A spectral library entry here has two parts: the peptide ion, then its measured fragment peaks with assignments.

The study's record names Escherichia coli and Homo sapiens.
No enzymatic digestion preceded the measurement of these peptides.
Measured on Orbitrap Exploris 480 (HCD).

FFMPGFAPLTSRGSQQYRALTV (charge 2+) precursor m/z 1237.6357
peak_mz=110.071 rel_int=3.3
peak_mz=120.081 rel_int=10.5 label=immonium F
peak_mz=129.102 rel_int=8.1
peak_mz=132.013 rel_int=2.8
peak_mz=132.069 rel_int=3.8
peak_mz=132.125 rel_int=2.7
peak_mz=134.993 rel_int=9.0
peak_mz=136.076 rel_int=3.9 label=immonium Y
peak_mz=137.503 rel_int=6.2
peak_mz=137.518 rel_int=58.6
peak_mz=137.559 rel_int=11.9
peak_mz=137.573 rel_int=100.0
peak_mz=137.614 rel_int=7.4
peak_mz=137.629 rel_int=68.3
peak_mz=137.684 rel_int=9.8
peak_mz=155.082 rel_int=4.5
peak_mz=202.786 rel_int=2.7
peak_mz=219.133 rel_int=3.5 label=y2
peak_mz=267.149 rel_int=19.7 label=a2
peak_mz=274.155 rel_int=3.5
peak_mz=295.144 rel_int=37.7 label=b2
peak_mz=302.150 rel_int=12.2 label=internal PGF
peak_mz=309.587 rel_int=2.6
peak_mz=345.192 rel_int=5.6
peak_mz=373.187 rel_int=18.2 label=internal PGFA
peak_mz=426.183 rel_int=4.0 label=b3
peak_mz=504.225 rel_int=3.5
peak_mz=559.357 rel_int=3.4 label=y5
peak_mz=583.324 rel_int=2.8 label=internal PGFAPL
peak_mz=651.316 rel_int=3.2
peak_mz=667.326 rel_int=5.3
peak_mz=722.410 rel_int=5.0 label=y6
peak_mz=727.326 rel_int=7.0 label=b6
peak_mz=770.367 rel_int=2.8 label=a7
peak_mz=798.362 rel_int=12.7 label=b7
peak_mz=815.409 rel_int=4.9
peak_mz=830.442 rel_int=3.5 label=y15-NH3++
peak_mz=838.956 rel_int=9.8 label=y15++
peak_mz=850.483 rel_int=3.1 label=y7
peak_mz=850.925 rel_int=6.8
peak_mz=874.474 rel_int=4.5 label=y16++
peak_mz=907.470 rel_int=4.9
peak_mz=957.995 rel_int=2.7
peak_mz=958.485 rel_int=3.0
peak_mz=978.536 rel_int=2.8 label=y8
peak_mz=1004.039 rel_int=2.9
peak_mz=1007.532 rel_int=2.6
peak_mz=1008.024 rel_int=4.2
peak_mz=1008.508 rel_int=3.3 label=b9
peak_mz=1016.536 rel_int=24.7 label=y19-NH3++
peak_mz=1022.534 rel_int=2.7
peak_mz=1025.051 rel_int=20.1 label=y19++
peak_mz=1026.527 rel_int=2.6
peak_mz=1036.516 rel_int=14.4 label=b18++
peak_mz=1058.047 rel_int=3.5
peak_mz=1063.520 rel_int=2.9 label=b19-NH3++
peak_mz=1065.572 rel_int=3.2 label=y9
peak_mz=1072.038 rel_int=3.2 label=b19++
peak_mz=1072.534 rel_int=6.6 label=b19++ isotope
peak_mz=1082.067 rel_int=4.7 label=y20-NH3++
peak_mz=1082.553 rel_int=6.1
peak_mz=1090.578 rel_int=6.4 label=y20++
peak_mz=1091.064 rel_int=8.2
peak_mz=1091.544 rel_int=4.6 label=b10-H2O
peak_mz=1106.567 rel_int=2.8
peak_mz=1114.573 rel_int=4.1
peak_mz=1120.570 rel_int=4.1
peak_mz=1122.588 rel_int=13.9 label=y10
peak_mz=1128.582 rel_int=4.1 label=b20++
peak_mz=1157.091 rel_int=5.4
peak_mz=1157.593 rel_int=8.4
peak_mz=1165.098 rel_int=4.3
peak_mz=1166.586 rel_int=4.8
peak_mz=1170.602 rel_int=4.2 label=b21-NH3++
peak_mz=1179.106 rel_int=8.8 label=b21++
peak_mz=1188.102 rel_int=72.8
peak_mz=1189.586 rel_int=11.2
peak_mz=1192.596 rel_int=3.2
peak_mz=1206.615 rel_int=2.8
peak_mz=1209.595 rel_int=3.6
peak_mz=1215.625 rel_int=35.3
peak_mz=1217.613 rel_int=6.0
peak_mz=1219.628 rel_int=2.6
peak_mz=1220.625 rel_int=5.7
peak_mz=1222.624 rel_int=4.9
peak_mz=1223.135 rel_int=8.6
peak_mz=1228.634 rel_int=24.3 label=prec-H2O++
peak_mz=1229.133 rel_int=51.0 label=prec-NH3++
peak_mz=1239.403 rel_int=9.3
peak_mz=1239.603 rel_int=5.9
peak_mz=1328.664 rel_int=2.9
peak_mz=1348.703 rel_int=3.7 label=y12-NH3
peak_mz=1352.685 rel_int=6.5 label=b12
peak_mz=1353.707 rel_int=4.9
peak_mz=1449.729 rel_int=4.0 label=y13-NH3
peak_mz=1450.757 rel_int=3.2
peak_mz=1659.888 rel_int=24.1 label=y15-NH3
peak_mz=1661.855 rel_int=7.1
peak_mz=1676.897 rel_int=2.5 label=y15
peak_mz=1730.914 rel_int=6.6 label=y16-NH3
Confidence: firm, 99%

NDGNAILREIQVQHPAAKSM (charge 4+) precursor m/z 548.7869
peak_mz=110.071 rel_int=100.0 label=immonium H
peak_mz=120.081 rel_int=33.9
peak_mz=129.102 rel_int=92.8
peak_mz=132.102 rel_int=12.2
peak_mz=136.076 rel_int=30.7
peak_mz=143.045 rel_int=6.7
peak_mz=143.118 rel_int=12.0
peak_mz=150.058 rel_int=33.1 label=y1
peak_mz=157.061 rel_int=6.4
peak_mz=167.045 rel_int=6.5
peak_mz=169.097 rel_int=8.6
peak_mz=171.113 rel_int=7.8
peak_mz=172.072 rel_int=8.4
peak_mz=173.129 rel_int=6.3
peak_mz=184.072 rel_int=20.1
peak_mz=185.056 rel_int=15.5
peak_mz=187.145 rel_int=7.6
peak_mz=189.087 rel_int=8.3
peak_mz=199.180 rel_int=15.1
peak_mz=200.140 rel_int=17.3
peak_mz=201.123 rel_int=7.6
peak_mz=202.083 rel_int=27.2 label=a2
peak_mz=217.083 rel_int=6.9
peak_mz=219.081 rel_int=8.1 label=y2-H2O
peak_mz=228.134 rel_int=8.7
peak_mz=230.078 rel_int=26.8 label=b2
peak_mz=233.149 rel_int=7.8
peak_mz=237.091 rel_int=37.2 label=y2
peak_mz=237.136 rel_int=8.0
peak_mz=240.134 rel_int=18.9 label=internal PAA
peak_mz=253.045 rel_int=7.6
peak_mz=280.057 rel_int=6.5
peak_mz=287.099 rel_int=6.2 label=b3
peak_mz=297.085 rel_int=7.0
peak_mz=302.660 rel_int=18.5 label=y6++
peak_mz=325.078 rel_int=8.4
peak_mz=364.235 rel_int=6.6
peak_mz=365.187 rel_int=11.2 label=y3
peak_mz=368.230 rel_int=24.3 label=internal PAAK
peak_mz=371.188 rel_int=8.5 label=y7++
peak_mz=396.952 rel_int=10.2
peak_mz=397.731 rel_int=6.4
peak_mz=436.224 rel_int=8.1 label=y4
peak_mz=455.263 rel_int=10.0 label=internal PAAKS
peak_mz=464.179 rel_int=11.5
peak_mz=474.578 rel_int=38.6
peak_mz=499.260 rel_int=6.4
peak_mz=503.294 rel_int=6.4
peak_mz=507.258 rel_int=7.7 label=y5
peak_mz=512.267 rel_int=7.4
peak_mz=520.317 rel_int=6.4
peak_mz=531.290 rel_int=6.3
peak_mz=536.625 rel_int=31.8 label=y14+++
peak_mz=540.274 rel_int=13.4 label=b10-NH3++
peak_mz=540.525 rel_int=8.1
peak_mz=542.974 rel_int=6.7
peak_mz=551.328 rel_int=7.3
peak_mz=574.323 rel_int=19.8 label=y15+++
peak_mz=593.302 rel_int=9.7
peak_mz=598.004 rel_int=10.9 label=y16+++
peak_mz=604.313 rel_int=69.4 label=y6
peak_mz=636.015 rel_int=9.5 label=y17+++
peak_mz=638.340 rel_int=7.5
peak_mz=640.383 rel_int=7.9
peak_mz=642.833 rel_int=17.1
peak_mz=655.024 rel_int=19.3 label=y18+++
peak_mz=680.381 rel_int=9.5
peak_mz=686.388 rel_int=9.7
peak_mz=688.401 rel_int=9.5
peak_mz=691.362 rel_int=6.5
peak_mz=693.367 rel_int=8.6 label=y19+++
peak_mz=696.698 rel_int=13.9
peak_mz=697.029 rel_int=21.6
peak_mz=708.390 rel_int=6.4
peak_mz=711.361 rel_int=29.8
peak_mz=714.398 rel_int=6.3
peak_mz=723.358 rel_int=9.5 label=y7-H2O
peak_mz=730.395 rel_int=6.3
peak_mz=732.423 rel_int=8.6
peak_mz=739.415 rel_int=6.7
peak_mz=741.374 rel_int=16.9 label=y7
peak_mz=743.391 rel_int=7.3
peak_mz=749.414 rel_int=7.9
peak_mz=754.430 rel_int=9.1
peak_mz=760.418 rel_int=7.4
peak_mz=793.451 rel_int=8.9
peak_mz=794.119 rel_int=7.4
peak_mz=804.442 rel_int=8.0 label=y14++
peak_mz=862.447 rel_int=7.4
peak_mz=863.991 rel_int=9.8
peak_mz=867.508 rel_int=14.4
peak_mz=868.500 rel_int=6.9
peak_mz=869.441 rel_int=8.3 label=y8
peak_mz=896.488 rel_int=6.8
peak_mz=926.495 rel_int=7.1
peak_mz=1094.626 rel_int=6.8
peak_mz=1185.587 rel_int=12.1
peak_mz=1222.698 rel_int=11.4
peak_mz=1337.711 rel_int=6.3
peak_mz=1347.691 rel_int=7.4
Confidence: firm, 99%

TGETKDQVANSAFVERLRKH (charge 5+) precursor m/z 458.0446
peak_mz=110.071 rel_int=28.3 label=immonium H
peak_mz=120.081 rel_int=43.5 label=immonium F
peak_mz=129.102 rel_int=100.0
peak_mz=131.082 rel_int=14.5 label=a2
peak_mz=134.045 rel_int=20.0
peak_mz=136.076 rel_int=24.5
peak_mz=141.066 rel_int=9.5 label=b2-H2O
peak_mz=156.077 rel_int=12.4 label=y1
peak_mz=157.133 rel_int=6.2
peak_mz=159.077 rel_int=32.8 label=b2
peak_mz=169.097 rel_int=5.5
peak_mz=173.128 rel_int=10.5
peak_mz=175.119 rel_int=7.6
peak_mz=183.149 rel_int=5.7
peak_mz=185.164 rel_int=6.7
peak_mz=187.071 rel_int=12.9
peak_mz=187.144 rel_int=7.2
peak_mz=191.066 rel_int=22.2
peak_mz=200.139 rel_int=13.8
peak_mz=201.124 rel_int=7.8
peak_mz=212.142 rel_int=5.5
peak_mz=217.082 rel_int=7.6
peak_mz=227.101 rel_int=9.5
peak_mz=230.149 rel_int=7.2
peak_mz=242.149 rel_int=7.9
peak_mz=243.134 rel_int=7.9
peak_mz=258.153 rel_int=6.2
peak_mz=260.162 rel_int=15.2
peak_mz=278.996 rel_int=5.4
peak_mz=289.085 rel_int=5.6
peak_mz=302.097 rel_int=5.7
peak_mz=314.698 rel_int=51.5
peak_mz=327.206 rel_int=8.6
peak_mz=330.164 rel_int=5.8
peak_mz=340.186 rel_int=7.5
peak_mz=342.186 rel_int=5.8
peak_mz=350.246 rel_int=6.6
peak_mz=364.713 rel_int=5.4
peak_mz=400.757 rel_int=5.3
peak_mz=410.242 rel_int=6.3
peak_mz=416.214 rel_int=9.1 label=internal GETK
peak_mz=424.242 rel_int=8.2
peak_mz=430.206 rel_int=7.6 label=b8++
peak_mz=435.065 rel_int=6.6
peak_mz=441.232 rel_int=8.6
peak_mz=449.737 rel_int=9.8
peak_mz=450.259 rel_int=7.2
peak_mz=463.285 rel_int=7.2
peak_mz=465.291 rel_int=8.4
peak_mz=465.787 rel_int=5.5
peak_mz=469.290 rel_int=22.4 label=y7++
peak_mz=474.294 rel_int=24.6
peak_mz=487.339 rel_int=9.0
peak_mz=496.285 rel_int=10.3
peak_mz=496.611 rel_int=8.0
peak_mz=498.276 rel_int=14.1
peak_mz=520.299 rel_int=5.7
peak_mz=534.309 rel_int=9.4 label=y8-NH3++
peak_mz=542.823 rel_int=93.2 label=y8++
peak_mz=545.307 rel_int=5.8
peak_mz=553.326 rel_int=7.8
peak_mz=554.311 rel_int=5.3
peak_mz=557.269 rel_int=6.9 label=b11-H2O++
peak_mz=566.261 rel_int=8.6 label=b11++
peak_mz=569.848 rel_int=5.3
peak_mz=572.305 rel_int=5.9 label=prec++++
peak_mz=578.340 rel_int=26.5 label=y9++
peak_mz=581.346 rel_int=6.9
peak_mz=581.757 rel_int=13.9
peak_mz=586.397 rel_int=7.1
peak_mz=596.396 rel_int=13.7
peak_mz=601.337 rel_int=6.8
peak_mz=609.895 rel_int=11.0
peak_mz=610.354 rel_int=8.3
peak_mz=613.312 rel_int=8.0
peak_mz=621.856 rel_int=30.1 label=y10++
peak_mz=628.344 rel_int=5.6
peak_mz=638.295 rel_int=11.2
peak_mz=645.870 rel_int=5.5
peak_mz=659.296 rel_int=14.5
peak_mz=661.346 rel_int=6.3
peak_mz=667.360 rel_int=5.7
peak_mz=669.871 rel_int=5.6 label=y11-H2O++
peak_mz=670.367 rel_int=16.7 label=y11-NH3++
peak_mz=678.879 rel_int=47.9 label=y11++
peak_mz=687.349 rel_int=16.2
peak_mz=688.365 rel_int=18.3
peak_mz=705.885 rel_int=19.3 label=y12-NH3++
peak_mz=714.399 rel_int=29.0 label=y12++
peak_mz=716.388 rel_int=5.5
peak_mz=725.432 rel_int=29.0
peak_mz=726.423 rel_int=13.5
peak_mz=731.396 rel_int=5.5
peak_mz=758.368 rel_int=8.0
peak_mz=760.347 rel_int=17.8 label=b7
peak_mz=782.462 rel_int=7.2
peak_mz=818.381 rel_int=5.9
peak_mz=859.409 rel_int=7.8 label=b8
peak_mz=885.475 rel_int=5.5 label=y15++
peak_mz=930.443 rel_int=7.5 label=b9
Confidence: firm, 99%

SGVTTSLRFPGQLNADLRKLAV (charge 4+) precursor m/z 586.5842
peak_mz=110.071 rel_int=20.9
peak_mz=117.066 rel_int=10.4 label=a2
peak_mz=118.086 rel_int=7.3 label=y1
peak_mz=120.081 rel_int=54.5 label=immonium F
peak_mz=129.102 rel_int=100.0
peak_mz=130.065 rel_int=6.1
peak_mz=130.086 rel_int=6.5
peak_mz=132.102 rel_int=12.1
peak_mz=134.993 rel_int=8.8
peak_mz=136.076 rel_int=39.2
peak_mz=141.103 rel_int=7.6
peak_mz=143.118 rel_int=11.3
peak_mz=145.061 rel_int=16.7 label=b2
peak_mz=157.097 rel_int=9.1
peak_mz=159.093 rel_int=11.9
peak_mz=159.114 rel_int=7.8
peak_mz=166.086 rel_int=6.8
peak_mz=169.097 rel_int=7.6
peak_mz=171.113 rel_int=7.2 label=y2-H2O
peak_mz=173.129 rel_int=16.4
peak_mz=175.107 rel_int=12.8
peak_mz=183.114 rel_int=6.2
peak_mz=183.149 rel_int=11.2
peak_mz=185.093 rel_int=11.3
peak_mz=185.165 rel_int=6.2
peak_mz=186.124 rel_int=12.5
peak_mz=187.108 rel_int=6.2
peak_mz=189.088 rel_int=6.8
peak_mz=189.123 rel_int=8.6 label=y2
peak_mz=197.129 rel_int=7.0
peak_mz=199.108 rel_int=14.8
peak_mz=199.181 rel_int=12.8
peak_mz=201.124 rel_int=26.7
peak_mz=203.103 rel_int=11.9
peak_mz=226.121 rel_int=6.2 label=b3-H2O
peak_mz=226.155 rel_int=8.1
peak_mz=227.176 rel_int=12.7
peak_mz=228.136 rel_int=6.9
peak_mz=229.119 rel_int=16.1
peak_mz=240.136 rel_int=6.4
peak_mz=244.130 rel_int=19.7 label=b3
peak_mz=342.203 rel_int=49.7
peak_mz=345.177 rel_int=7.2 label=b4
peak_mz=350.248 rel_int=17.7 label=y6++
peak_mz=427.293 rel_int=9.8
peak_mz=455.289 rel_int=11.2
peak_mz=500.304 rel_int=6.8 label=y9++
peak_mz=556.846 rel_int=6.7 label=y10++
peak_mz=590.339 rel_int=11.2
peak_mz=604.359 rel_int=7.7 label=y16+++
peak_mz=612.352 rel_int=9.2 label=y11-NH3++
peak_mz=622.864 rel_int=13.0
peak_mz=623.365 rel_int=15.5
peak_mz=633.375 rel_int=15.7 label=y17+++
peak_mz=661.383 rel_int=7.4
peak_mz=667.056 rel_int=24.7 label=y18+++
peak_mz=668.046 rel_int=6.7
peak_mz=668.892 rel_int=16.0
peak_mz=672.402 rel_int=15.7
peak_mz=672.901 rel_int=15.9
peak_mz=675.398 rel_int=6.2
peak_mz=689.061 rel_int=7.2
peak_mz=694.739 rel_int=6.7
peak_mz=695.062 rel_int=10.6
peak_mz=697.913 rel_int=6.8 label=y13++
peak_mz=698.403 rel_int=7.8
peak_mz=699.506 rel_int=12.5
peak_mz=700.738 rel_int=53.6 label=y19+++
peak_mz=706.393 rel_int=7.3
peak_mz=731.406 rel_int=9.8
peak_mz=734.089 rel_int=7.3
peak_mz=736.449 rel_int=19.0
peak_mz=743.406 rel_int=7.2
peak_mz=750.427 rel_int=12.7
peak_mz=750.917 rel_int=6.4
peak_mz=753.433 rel_int=6.2
peak_mz=754.429 rel_int=6.3
peak_mz=759.420 rel_int=6.2
peak_mz=771.444 rel_int=7.0 label=y14++
peak_mz=785.968 rel_int=7.2
peak_mz=786.466 rel_int=16.8
peak_mz=787.440 rel_int=6.7
peak_mz=814.520 rel_int=15.9 label=y7
peak_mz=849.492 rel_int=6.5 label=y15++
peak_mz=860.467 rel_int=7.7
peak_mz=861.452 rel_int=6.2
peak_mz=885.007 rel_int=9.0
peak_mz=885.547 rel_int=19.0 label=y8
peak_mz=886.564 rel_int=7.3
peak_mz=887.474 rel_int=12.5
peak_mz=900.012 rel_int=6.9
peak_mz=900.513 rel_int=9.9
peak_mz=941.044 rel_int=6.2 label=y17-NH3++
peak_mz=941.547 rel_int=10.1 label=y17-NH3++ isotope
peak_mz=949.553 rel_int=20.9 label=y17++
peak_mz=983.563 rel_int=6.5
peak_mz=988.522 rel_int=18.8
peak_mz=999.596 rel_int=31.4 label=y9
peak_mz=1000.064 rel_int=8.3 label=y18++
peak_mz=1112.673 rel_int=10.2 label=y10
Confidence: firm, 99%

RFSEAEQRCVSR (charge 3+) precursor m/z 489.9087
peak_mz=110.071 rel_int=6.7
peak_mz=114.091 rel_int=1.1
peak_mz=129.102 rel_int=5.7
peak_mz=130.050 rel_int=10.8
peak_mz=147.113 rel_int=1.0
peak_mz=148.060 rel_int=50.0
peak_mz=148.076 rel_int=1.2
peak_mz=157.109 rel_int=2.0 label=y1-H2O
peak_mz=159.113 rel_int=11.1
peak_mz=166.062 rel_int=1.1
peak_mz=167.081 rel_int=1.2
peak_mz=169.096 rel_int=1.0
peak_mz=170.045 rel_int=2.2
peak_mz=173.092 rel_int=1.4
peak_mz=175.119 rel_int=1.9 label=y1
peak_mz=185.092 rel_int=4.4
peak_mz=187.108 rel_int=2.9
peak_mz=195.076 rel_int=1.9
peak_mz=203.101 rel_int=3.1
peak_mz=204.134 rel_int=1.2
peak_mz=213.087 rel_int=6.4
peak_mz=227.132 rel_int=2.7
peak_mz=231.097 rel_int=15.3
peak_mz=231.125 rel_int=1.1
peak_mz=233.097 rel_int=1.6
peak_mz=236.138 rel_int=2.3
peak_mz=249.108 rel_int=49.3
peak_mz=251.151 rel_int=1.9
peak_mz=261.090 rel_int=2.8
peak_mz=271.153 rel_int=1.4
peak_mz=292.653 rel_int=1.6
peak_mz=301.187 rel_int=3.4
peak_mz=314.135 rel_int=1.8
peak_mz=324.119 rel_int=2.9
peak_mz=342.130 rel_int=5.9
peak_mz=342.223 rel_int=4.2
peak_mz=360.142 rel_int=4.4
peak_mz=362.139 rel_int=1.6
peak_mz=366.179 rel_int=1.6 label=y6-NH3++
peak_mz=370.220 rel_int=8.3
peak_mz=374.698 rel_int=9.7 label=y6++
peak_mz=378.156 rel_int=1.1
peak_mz=393.700 rel_int=2.0
peak_mz=407.698 rel_int=1.2
peak_mz=416.704 rel_int=4.8
peak_mz=427.243 rel_int=2.1
peak_mz=443.272 rel_int=2.0
peak_mz=453.258 rel_int=6.7
peak_mz=454.250 rel_int=1.3
peak_mz=457.223 rel_int=1.0
peak_mz=458.219 rel_int=3.9
peak_mz=464.229 rel_int=2.8 label=y4
peak_mz=470.220 rel_int=1.2
peak_mz=471.267 rel_int=23.1
peak_mz=472.206 rel_int=5.9
peak_mz=472.719 rel_int=2.9
peak_mz=474.739 rel_int=1.9 label=y8++
peak_mz=481.223 rel_int=15.5
peak_mz=482.807 rel_int=1.6
peak_mz=483.904 rel_int=1.3 label=prec-H2O+++
peak_mz=484.233 rel_int=7.7 label=prec-NH3+++
peak_mz=520.250 rel_int=2.3 label=b4
peak_mz=530.278 rel_int=1.1
peak_mz=558.283 rel_int=4.0
peak_mz=559.846 rel_int=2.8
peak_mz=574.315 rel_int=12.3
peak_mz=582.774 rel_int=1.4 label=y10++
peak_mz=584.297 rel_int=1.3
peak_mz=585.282 rel_int=1.7
peak_mz=591.280 rel_int=1.4 label=b5
peak_mz=592.229 rel_int=1.1
peak_mz=602.308 rel_int=46.2
peak_mz=604.304 rel_int=1.3
peak_mz=617.355 rel_int=1.5
peak_mz=633.299 rel_int=1.2
peak_mz=647.801 rel_int=1.1 label=y11-NH3++
peak_mz=656.311 rel_int=4.0 label=y11++
peak_mz=665.334 rel_int=1.1
peak_mz=686.335 rel_int=2.3
peak_mz=692.336 rel_int=1.9 label=a6
peak_mz=702.414 rel_int=1.1
peak_mz=703.355 rel_int=30.2
peak_mz=704.834 rel_int=1.9
peak_mz=713.338 rel_int=1.4
peak_mz=714.324 rel_int=3.4
peak_mz=720.334 rel_int=5.0 label=b6
peak_mz=731.351 rel_int=100.0 label=y6-NH3
peak_mz=760.401 rel_int=1.2
peak_mz=770.372 rel_int=1.3
peak_mz=786.394 rel_int=1.5
peak_mz=787.390 rel_int=1.6
peak_mz=788.380 rel_int=8.7
peak_mz=792.384 rel_int=2.1
peak_mz=804.403 rel_int=14.8
peak_mz=814.387 rel_int=11.9
peak_mz=832.398 rel_int=26.2
Confidence: firm, 99%